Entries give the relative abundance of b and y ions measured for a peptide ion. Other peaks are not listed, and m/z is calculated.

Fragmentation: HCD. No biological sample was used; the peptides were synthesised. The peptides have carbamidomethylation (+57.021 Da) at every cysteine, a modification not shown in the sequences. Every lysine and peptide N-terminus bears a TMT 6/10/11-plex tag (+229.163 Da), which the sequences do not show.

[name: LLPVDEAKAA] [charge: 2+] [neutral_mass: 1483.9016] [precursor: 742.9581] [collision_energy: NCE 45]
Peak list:
peak 343.254 I=100 [b1]; peak 456.338 I=30 [b2]; peak 518.350 I=8 [y3]; peak 553.391 I=2 [b3]; peak 589.387 I=7 [y4]
peak 652.460 I=1 [b4]; peak 718.430 I=6 [y5]; peak 767.486 I=5 [b5]; peak 833.457 I=4 [y6]; peak 896.529 I=2 [b6]
peak 932.525 I=1 [y7]; peak 1029.578 I=5 [y8]
END

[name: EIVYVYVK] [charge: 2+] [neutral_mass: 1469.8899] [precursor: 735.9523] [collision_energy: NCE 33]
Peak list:
peak 359.213 I=100 [b1]; peak 376.276 I=88 [y1]; peak 472.297 I=96 [b2]; peak 475.344 I=44 [y2]; peak 571.365 I=90 [b3]
peak 638.407 I=84 [y3]; peak 734.429 I=80 [b4]; peak 737.476 I=51 [y4]; peak 833.497 I=63 [b5]; peak 900.539 I=65 [y5]
peak 996.560 I=30 [b6]; peak 999.608 I=40 [y6]; peak 1095.629 I=17 [b7]; peak 1112.692 I=21 [y7]
END

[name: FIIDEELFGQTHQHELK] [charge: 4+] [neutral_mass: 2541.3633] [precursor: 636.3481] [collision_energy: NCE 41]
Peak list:
peak 376.276 I=46 [y1]; peak 377.239 I=51 [b1]; peak 378.234 I=12 [y4^2]; peak 442.264 I=2 [y5^2]; peak 485.263 I=2 [y10^3]
peak 489.360 I=50 [y2]; peak 490.323 I=80 [b2]; peak 510.793 I=19 [y6^2]; peak 561.317 I=15 [y7^2]; peak 603.407 I=43 [b3]
peak 618.402 I=43 [y3]; peak 625.346 I=2 [y8^2]; peak 653.857 I=39 [y9^2]; peak 718.434 I=100 [b4]; peak 727.391 I=35 [y10^2]
peak 755.461 I=65 [y4]; peak 783.933 I=8 [y11^2]; peak 830.433 I=1 [b12^2]; peak 847.476 I=62 [b5]; peak 883.520 I=18 [y5]
peak 976.519 I=59 [b6]; peak 1020.579 I=7 [y6]; peak 1089.603 I=7 [b7]; peak 1121.626 I=3 [y7]
END

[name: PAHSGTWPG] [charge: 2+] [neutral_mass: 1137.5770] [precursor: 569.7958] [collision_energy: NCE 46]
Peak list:
peak 173.092 I=100 [y2]; peak 311.679 I=16 [b4^2]; peak 327.223 I=2 [b1]; peak 340.190 I=16 [b5^2]; peak 390.714 I=1 [b6^2]
peak 398.260 I=84 [b2]; peak 535.319 I=27 [b3]; peak 622.351 I=11 [b4]; peak 679.372 I=14 [b5]; peak 780.420 I=4 [b6]
END

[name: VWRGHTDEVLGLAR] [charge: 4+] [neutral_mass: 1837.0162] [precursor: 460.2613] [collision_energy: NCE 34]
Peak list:
peak 175.119 I=10 [y1]; peak 246.156 I=9 [y2]; peak 265.176 I=2 [y5^2]; peak 322.854 I=1 [b6^3]; peak 329.239 I=1 [b1]
peak 359.240 I=7 [y3]; peak 361.196 I=20 [b7^3]; peak 404.210 I=14 [b8^3]; peak 416.262 I=74 [y4]; peak 433.253 I=7 [b5^2]
peak 437.233 I=1 [b9^3]; peak 483.777 I=2 [b6^2]; peak 529.346 I=34 [y5]; peak 541.291 I=55 [b7^2]; peak 584.309 I=1 [y11^2]
peak 605.812 I=100 [b8^2]; peak 628.414 I=2 [y6]; peak 655.346 I=25 [b9^2]
END

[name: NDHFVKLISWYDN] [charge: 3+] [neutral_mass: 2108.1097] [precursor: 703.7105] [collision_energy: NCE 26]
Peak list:
peak 133.061 I=11 [y1]; peak 248.088 I=13 [y2]; peak 298.653 I=3 [b3^2]; peak 372.187 I=10 [b4^2]; peak 411.151 I=18 [y3]
peak 421.722 I=6 [b5^2]; peak 459.240 I=5 [b2]; peak 596.299 I=5 [b3]; peak 597.230 I=7 [y4]; peak 600.351 I=18 [b6^2]
peak 656.893 I=29 [b7^2]; peak 684.262 I=13 [y5]; peak 713.435 I=100 [b8^2]; peak 756.951 I=36 [b9^2]; peak 797.346 I=3 [y6]
peak 849.990 I=20 [b10^2]; peak 931.522 I=14 [b11^2]; peak 989.035 I=15 [b12^2]; peak 1267.688 I=2 [y8]
END

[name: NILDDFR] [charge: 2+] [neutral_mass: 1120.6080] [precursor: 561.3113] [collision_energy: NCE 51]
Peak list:
peak 175.119 I=78 [y1]; peak 322.187 I=100 [y2]; peak 344.213 I=75 [b1]; peak 437.214 I=6 [y3]; peak 457.297 I=25 [b2]
peak 570.381 I=4 [b3]; peak 685.408 I=6 [b4]; peak 800.435 I=2 [b5]
END

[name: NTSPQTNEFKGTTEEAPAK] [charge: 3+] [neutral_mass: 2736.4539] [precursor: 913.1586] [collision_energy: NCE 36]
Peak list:
peak 272.686 I=2 [y3^2]; peak 344.213 I=32 [b1]; peak 376.276 I=38 [y1]; peak 445.261 I=31 [b2]; peak 447.313 I=5 [y2]
peak 532.293 I=58 [b3]; peak 544.366 I=100 [y3]; peak 615.403 I=42 [y4]; peak 744.445 I=18 [y5]; peak 745.435 I=17 [y10^2]
peak 757.404 I=15 [b5]; peak 803.435 I=27 [b10^2]; peak 818.969 I=19 [y11^2]; peak 831.946 I=12 [b11^2]; peak 858.452 I=7 [b6]
peak 873.488 I=14 [y6]; peak 882.470 I=10 [b12^2]; peak 883.490 I=11 [y12^2]; peak 932.994 I=6 [b13^2]; peak 940.512 I=9 [y13^2]
peak 972.495 I=9 [b7]; peak 974.536 I=17 [y7]; peak 991.036 I=10 [y14^2]; peak 997.515 I=13 [b14^2]; peak 1055.065 I=2 [y15^2]
peak 1062.036 I=27 [b15^2]; peak 1075.583 I=15 [y8]; peak 1097.555 I=24 [b16^2]; peak 1101.537 I=20 [b8]; peak 1103.591 I=42 [y16^2]
peak 1132.605 I=35 [y9]; peak 1146.081 I=2 [b17^2]; peak 1147.107 I=13 [y17^2]; peak 1181.600 I=5 [b18^2]; peak 1197.631 I=10 [y18^2]
peak 1248.606 I=9 [b9]; peak 1489.863 I=4 [y10]
END

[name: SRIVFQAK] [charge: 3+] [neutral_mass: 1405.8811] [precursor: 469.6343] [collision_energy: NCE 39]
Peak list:
peak 224.160 I=5 [y2^2]; peak 237.155 I=40 [b2^2]; peak 293.697 I=10 [b3^2]; peak 317.202 I=9 [b1]; peak 376.276 I=87 [y1]
peak 411.258 I=10 [y5^2]; peak 416.766 I=12 [b5^2]; peak 447.313 I=100 [y2]; peak 480.795 I=29 [b6^2]; peak 516.314 I=10 [b7^2]
peak 575.371 I=47 [y3]; peak 685.456 I=7 [b4]; peak 722.440 I=36 [y4]; peak 821.508 I=8 [y5]; peak 832.524 I=8 [b5]
peak 934.592 I=8 [y6]; peak 960.583 I=8 [b6]
END

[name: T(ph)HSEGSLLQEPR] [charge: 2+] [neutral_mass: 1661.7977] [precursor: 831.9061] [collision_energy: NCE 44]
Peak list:
peak 175.119 I=29 [y1]; peak 272.172 I=100 [y2]; peak 401.214 I=3 [y3]; peak 411.184 I=7 [b1]; peak 454.689 I=2 [b6^2]
peak 529.273 I=5 [y4]; peak 642.357 I=4 [y5]; peak 755.441 I=3 [y6]; peak 842.473 I=2 [y7]; peak 899.495 I=12 [y8]
peak 1028.537 I=6 [y9]; peak 1115.569 I=13 [y10]; peak 1252.628 I=7 [y11]
END

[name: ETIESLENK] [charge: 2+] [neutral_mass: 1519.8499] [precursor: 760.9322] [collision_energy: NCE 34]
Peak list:
peak 359.213 I=100 [b1]; peak 376.276 I=45 [y1]; peak 460.260 I=72 [b2]; peak 490.319 I=71 [y2]; peak 573.345 I=48 [b3]
peak 619.361 I=43 [y3]; peak 702.387 I=71 [b4]; peak 732.445 I=26 [y4]; peak 789.419 I=43 [b5]; peak 819.477 I=58 [y5]
peak 902.503 I=22 [b6]; peak 948.520 I=40 [y6]; peak 1031.546 I=33 [b7]; peak 1061.604 I=17 [y7]; peak 1145.589 I=13 [b8]
peak 1162.652 I=30 [y8]
END

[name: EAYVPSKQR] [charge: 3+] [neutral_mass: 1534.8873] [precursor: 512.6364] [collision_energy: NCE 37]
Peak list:
peak 175.119 I=72 [y1]; peak 303.178 I=4 [y2]; peak 359.213 I=17 [b1]; peak 422.764 I=16 [y5^2]; peak 430.250 I=45 [b2]
peak 472.298 I=6 [y6^2]; peak 553.830 I=9 [y7^2]; peak 589.348 I=35 [y8^2]; peak 593.313 I=100 [b3]; peak 617.366 I=14 [b7^2]
peak 681.395 I=28 [b8^2]; peak 692.382 I=57 [b4]; peak 747.467 I=5 [y4]; peak 844.520 I=61 [y5]; peak 943.589 I=11 [y6]
peak 1177.689 I=6 [y8]
END